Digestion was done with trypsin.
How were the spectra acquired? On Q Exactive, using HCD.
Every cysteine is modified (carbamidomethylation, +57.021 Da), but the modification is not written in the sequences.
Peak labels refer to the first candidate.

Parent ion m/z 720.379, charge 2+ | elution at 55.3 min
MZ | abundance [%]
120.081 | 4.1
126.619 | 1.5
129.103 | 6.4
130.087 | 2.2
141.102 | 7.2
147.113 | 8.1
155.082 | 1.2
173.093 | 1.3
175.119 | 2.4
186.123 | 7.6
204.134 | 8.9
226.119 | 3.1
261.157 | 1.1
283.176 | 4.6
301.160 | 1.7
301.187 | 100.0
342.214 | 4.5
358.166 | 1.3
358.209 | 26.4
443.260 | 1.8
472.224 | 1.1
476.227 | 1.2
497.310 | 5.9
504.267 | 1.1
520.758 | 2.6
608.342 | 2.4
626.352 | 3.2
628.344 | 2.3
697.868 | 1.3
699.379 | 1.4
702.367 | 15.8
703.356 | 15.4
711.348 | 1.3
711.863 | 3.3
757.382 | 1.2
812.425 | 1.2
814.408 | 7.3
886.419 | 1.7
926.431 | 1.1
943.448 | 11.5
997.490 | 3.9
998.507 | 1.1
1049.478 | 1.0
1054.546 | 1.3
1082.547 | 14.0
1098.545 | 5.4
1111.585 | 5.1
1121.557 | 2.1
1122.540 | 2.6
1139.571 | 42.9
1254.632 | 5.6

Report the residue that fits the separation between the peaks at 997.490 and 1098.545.
Peak-to-peak difference 101.055; matches threonine (T), residue mass 101.048.

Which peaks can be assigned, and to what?
y3 301.187
b12 1139.571
b10 943.448
y2 204.134
y1 147.113
b2 186.123
b9 814.408
y1-H2O 129.103
y5 497.310
y13 1254.632
y11 1098.545
y3-H2O 283.176
b4 342.214
y10 997.490
precursor-NH3²⁺ 711.863
y6 626.352
b3-NH3 226.119
b12-NH3 1122.540
b11²⁺ 520.758
y6-H2O 608.342
b7 628.344
y1-NH3 130.087
b12-H2O 1121.557
b5 443.260
b8 699.379
int PG 155.082
b10-NH3 926.431
b10²⁺ 472.224

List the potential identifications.
GKGVTGQADEPVPGK
How sure: firm, 99%

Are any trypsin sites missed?
Total missed: 1 (after K2).

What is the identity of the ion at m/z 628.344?
The signal at m/z 628.344 is annotated b7: the first 7 residues (GKGVTGQ), charge 1+.

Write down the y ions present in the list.
y1, y2, y3, y5, y6, y10, y11 and y13.